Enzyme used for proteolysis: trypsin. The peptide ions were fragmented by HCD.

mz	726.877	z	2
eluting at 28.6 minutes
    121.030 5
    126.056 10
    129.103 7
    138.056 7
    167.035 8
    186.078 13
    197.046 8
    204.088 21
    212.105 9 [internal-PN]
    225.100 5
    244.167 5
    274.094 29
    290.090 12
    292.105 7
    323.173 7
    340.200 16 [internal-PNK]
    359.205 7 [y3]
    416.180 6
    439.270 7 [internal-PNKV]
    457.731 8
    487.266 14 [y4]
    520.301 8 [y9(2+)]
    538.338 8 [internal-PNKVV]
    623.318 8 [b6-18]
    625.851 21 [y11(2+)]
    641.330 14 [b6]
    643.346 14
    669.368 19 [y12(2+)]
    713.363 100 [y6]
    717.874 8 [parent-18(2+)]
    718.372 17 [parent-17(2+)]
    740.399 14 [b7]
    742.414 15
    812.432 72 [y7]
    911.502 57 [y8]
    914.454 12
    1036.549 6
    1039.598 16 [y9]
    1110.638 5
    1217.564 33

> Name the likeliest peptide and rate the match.
DSPNKVVPEQPSR
Estimated confidence: confident

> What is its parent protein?
Trans-Golgi network integral membrane protein 2 (TGOLN2, O43493), residues 247 to 259.

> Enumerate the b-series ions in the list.
b6 and b7.

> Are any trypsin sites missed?
1 altogether: after K5.

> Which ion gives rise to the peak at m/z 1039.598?
The identity of the m/z 1039.598 peak is y9: the last 9 residues (KVVPEQPSR), charge 1+.